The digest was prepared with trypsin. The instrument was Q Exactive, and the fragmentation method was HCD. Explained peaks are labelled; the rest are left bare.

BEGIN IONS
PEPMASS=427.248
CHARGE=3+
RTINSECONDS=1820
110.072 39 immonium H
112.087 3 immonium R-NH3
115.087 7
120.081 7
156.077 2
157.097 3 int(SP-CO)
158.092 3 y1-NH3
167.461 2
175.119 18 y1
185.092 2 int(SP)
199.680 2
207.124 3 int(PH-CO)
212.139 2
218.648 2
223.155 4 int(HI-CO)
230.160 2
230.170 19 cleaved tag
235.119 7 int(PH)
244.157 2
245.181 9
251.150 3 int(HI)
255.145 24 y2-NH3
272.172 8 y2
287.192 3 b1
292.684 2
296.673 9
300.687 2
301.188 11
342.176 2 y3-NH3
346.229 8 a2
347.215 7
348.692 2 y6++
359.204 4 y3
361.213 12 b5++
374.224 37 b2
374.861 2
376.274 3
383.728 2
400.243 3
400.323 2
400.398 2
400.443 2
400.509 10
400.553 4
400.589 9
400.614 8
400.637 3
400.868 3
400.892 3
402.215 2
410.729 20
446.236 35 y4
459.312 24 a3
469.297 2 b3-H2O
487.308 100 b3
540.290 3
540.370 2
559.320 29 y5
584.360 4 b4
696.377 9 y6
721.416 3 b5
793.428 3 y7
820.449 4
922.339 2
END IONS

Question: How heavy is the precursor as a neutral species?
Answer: In daltons, 1278.722, from (m/z − 1.00728) × 3.

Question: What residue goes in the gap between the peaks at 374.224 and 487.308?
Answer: The spacing of 113.084 matches leucine or isoleucine (L/I), whose residue mass is 113.084.

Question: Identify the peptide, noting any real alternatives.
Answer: (+229.16)-GSLPHISSPR (99%)

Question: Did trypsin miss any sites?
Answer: No missed cleavages.

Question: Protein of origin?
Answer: Multiple PDZ domain protein (Mpdz, O55164), residues 224 to 233.